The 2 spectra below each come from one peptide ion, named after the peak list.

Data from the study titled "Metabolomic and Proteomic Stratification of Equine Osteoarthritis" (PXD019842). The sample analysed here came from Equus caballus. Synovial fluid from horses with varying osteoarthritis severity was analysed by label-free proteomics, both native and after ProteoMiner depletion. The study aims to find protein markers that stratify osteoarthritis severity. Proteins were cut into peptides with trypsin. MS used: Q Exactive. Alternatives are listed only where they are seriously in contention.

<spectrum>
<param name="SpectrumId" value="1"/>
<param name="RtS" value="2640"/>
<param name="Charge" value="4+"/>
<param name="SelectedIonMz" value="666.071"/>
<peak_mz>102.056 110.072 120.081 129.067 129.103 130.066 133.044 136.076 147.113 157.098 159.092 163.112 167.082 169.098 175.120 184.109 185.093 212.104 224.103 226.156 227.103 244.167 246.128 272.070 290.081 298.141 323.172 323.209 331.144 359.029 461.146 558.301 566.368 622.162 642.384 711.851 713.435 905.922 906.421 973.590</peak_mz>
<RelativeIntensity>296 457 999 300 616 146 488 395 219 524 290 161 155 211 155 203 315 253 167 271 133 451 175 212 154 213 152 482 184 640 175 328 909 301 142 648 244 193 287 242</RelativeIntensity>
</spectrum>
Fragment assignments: 147.113 (y(1) +K), 244.167 (y(2) +P), 566.368 (y(5) +PPK), 713.435 (y(6) +F), 973.590 (y(8) +FI), 290.081 (b(2) +EC[Carbamidomethyl]), 622.162 (b(5) +N[Deamidated]GC[Carbamidomethyl]), 129.103 (y(1)-H2O), 226.156 (y(2)-H2O), 272.070 (b(2)-H2O), 102.056 (a(1)), 298.141 (internal PAE), 323.209 (internal PPK), 331.144 (internal C[Carbamidomethyl]LG), 120.081 (imm. F), 133.044 (imm. C(cam))
First choice: EC[Carbamidomethyl]N[Deamidated]GC[Carbamidomethyl]PAEC[Carbamidomethyl]LGVGPSVFIFPPKPK
Probability: 90%
Runners-up: n/a
Molecular formula: C118H181N29O35S3
Intensity explained: 49%
Measured neutral mass: 2660.255 Da
Order not fixed by the main ion series: E1-C2, N3-C5, P6-V16, F17-I18, P20-K22

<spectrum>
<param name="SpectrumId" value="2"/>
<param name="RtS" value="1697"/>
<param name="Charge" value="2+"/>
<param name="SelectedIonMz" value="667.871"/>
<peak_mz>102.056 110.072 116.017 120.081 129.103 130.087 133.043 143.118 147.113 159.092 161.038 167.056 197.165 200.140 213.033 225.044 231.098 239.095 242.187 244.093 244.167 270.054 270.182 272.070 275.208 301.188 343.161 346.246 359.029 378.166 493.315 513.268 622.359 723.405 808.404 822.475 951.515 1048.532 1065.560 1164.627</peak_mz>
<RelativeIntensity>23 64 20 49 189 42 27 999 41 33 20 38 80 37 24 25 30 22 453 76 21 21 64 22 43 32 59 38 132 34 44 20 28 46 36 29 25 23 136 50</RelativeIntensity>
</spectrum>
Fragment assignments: 147.113 (y(1) +K), 275.208 (y(2) +K), 346.246 (y(3) +A), 493.315 (y(4) +F), 622.359 (y(5) +E), 723.405 (y(6) +T), 822.475 (y(7) +V), 951.515 (y(8) +E), 1065.560 (y(9) +N), 1164.627 (y(10) +V), 270.182 (b(2) +[Carbamidomethyl]-LV), 513.268 (b(4) +NE), 129.103 (y(1)-H2O), 130.087 (y(1)-NH3), 1048.532 (y(9)-NH3), 143.118 (a(1)), 242.187 (a(2)), 200.140 (internal AK), 231.098 (internal TE), 244.093 (internal NE), 343.161 (internal VNE), 378.166 (internal TEF), 102.056 (imm. E), 120.081 (imm. F)
First choice: [Carbamidomethyl]-LVNEVTEFAKK
Probability: 85%
Runners-up: n/a
Molecular formula: C60H99N15O19
Intensity explained: 81%
Measured neutral mass: 1333.727 Da
Order not fixed by the main ion series: none